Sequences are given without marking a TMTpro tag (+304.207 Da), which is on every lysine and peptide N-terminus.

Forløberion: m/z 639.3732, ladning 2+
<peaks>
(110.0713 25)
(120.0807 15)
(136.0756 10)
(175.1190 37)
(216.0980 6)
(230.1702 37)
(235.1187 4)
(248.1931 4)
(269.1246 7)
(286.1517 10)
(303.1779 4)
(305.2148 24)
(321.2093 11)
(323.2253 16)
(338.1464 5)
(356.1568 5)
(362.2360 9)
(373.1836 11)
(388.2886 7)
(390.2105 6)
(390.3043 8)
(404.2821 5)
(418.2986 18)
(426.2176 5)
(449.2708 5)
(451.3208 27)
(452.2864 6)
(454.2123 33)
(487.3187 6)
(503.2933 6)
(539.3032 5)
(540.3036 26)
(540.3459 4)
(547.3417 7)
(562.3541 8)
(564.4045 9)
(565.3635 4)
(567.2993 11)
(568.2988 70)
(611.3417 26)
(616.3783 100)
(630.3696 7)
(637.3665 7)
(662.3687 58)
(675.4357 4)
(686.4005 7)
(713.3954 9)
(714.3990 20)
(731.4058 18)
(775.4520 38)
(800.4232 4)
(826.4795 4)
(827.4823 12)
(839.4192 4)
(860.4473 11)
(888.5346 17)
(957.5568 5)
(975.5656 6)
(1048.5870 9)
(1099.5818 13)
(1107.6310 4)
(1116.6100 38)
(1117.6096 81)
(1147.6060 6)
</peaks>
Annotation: 175.1190 = y1 +R, 303.1779 = y2 +Q, 390.2105 = y3 +S, 503.2933 = y4 +L, 616.3783 = y5 +L, 731.4058 = y6 +D, 860.4473 = y7 +E, 418.2986 = b1 +L, 547.3417 = b2 +E, 662.3687 = b3 +D, 775.4520 = b4 +L, 888.5346 = b5 +L, 975.5656 = b6 +S, 286.1517 = y2-NH3, 373.1836 = y3-NH3, 713.3954 = y6-H2O, 957.5568 = b6-H2O, 390.3043 = a1, 630.3696 = precursor-H2O++, 305.2148 = intact tag
Putative peptide: LEDLLSQR (prob. 0.99)
Mods: only the fixed ones
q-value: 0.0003

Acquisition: Organism(s): Mus musculus. Sample conditions: strain: C57BL/6J; genotype: wild type; mixed in run: ages 6, 15, 24 and 30 months. Proteins were proteolysed with trypsin. MS used: Orbitrap Fusion Lumos.